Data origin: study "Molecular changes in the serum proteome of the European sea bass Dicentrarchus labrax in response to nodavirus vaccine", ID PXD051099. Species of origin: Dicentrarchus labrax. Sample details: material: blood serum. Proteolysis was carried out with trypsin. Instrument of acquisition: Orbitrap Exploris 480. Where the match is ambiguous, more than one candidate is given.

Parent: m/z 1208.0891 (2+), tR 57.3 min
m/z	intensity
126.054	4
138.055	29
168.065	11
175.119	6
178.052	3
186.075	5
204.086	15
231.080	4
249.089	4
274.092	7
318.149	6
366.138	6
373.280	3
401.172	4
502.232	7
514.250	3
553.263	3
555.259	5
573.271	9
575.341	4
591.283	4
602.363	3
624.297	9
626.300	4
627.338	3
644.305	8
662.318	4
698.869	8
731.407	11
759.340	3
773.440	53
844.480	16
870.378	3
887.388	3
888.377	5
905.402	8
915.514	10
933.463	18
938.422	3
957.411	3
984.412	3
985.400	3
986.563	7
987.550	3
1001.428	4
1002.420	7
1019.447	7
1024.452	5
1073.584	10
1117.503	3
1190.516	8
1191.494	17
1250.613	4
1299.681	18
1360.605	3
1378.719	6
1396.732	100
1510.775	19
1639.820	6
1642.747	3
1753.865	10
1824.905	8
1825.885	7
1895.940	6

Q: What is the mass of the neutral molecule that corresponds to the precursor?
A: Result 2414.164 Da; calc: (m/z − 1.00728) × 2.

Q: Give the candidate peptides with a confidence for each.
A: GIM(+15.99)TTAANENPPESAAAPTSDLLK, 99%

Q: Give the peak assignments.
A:
231.080: int. M(+15.99)T-H2O
249.089: int. M(+15.99)T
318.149: b3
373.280: y3
502.232: b5-H2O
514.250: int. PTSDL
553.263: int. PPESAA
573.271: b6-H2O
575.341: y5
591.283: b6
627.338: int. PTSDLL
644.305: b7-H2O
662.318: b7
698.869: y14²⁺
759.340: b8-NH3
773.440: y7
844.480: y8
887.388: b9-H2O
888.377: b9-NH3
905.402: b9
915.514: y9
986.563: y10
1001.428: b10-H2O
1002.420: b10-NH3
1019.447: b10
1073.584: y11
1299.681: y13
1378.719: y14-H2O
1396.732: y14
1510.775: y15
1639.820: y16
1642.747: b17
1753.865: y17
1824.905: y18
1895.940: y19

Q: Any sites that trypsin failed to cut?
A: No missed sites.

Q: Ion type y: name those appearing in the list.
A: y3, y5, y7, y8, y9, y10, y11, y13, y14, y15, y16, y17, y18 and y19.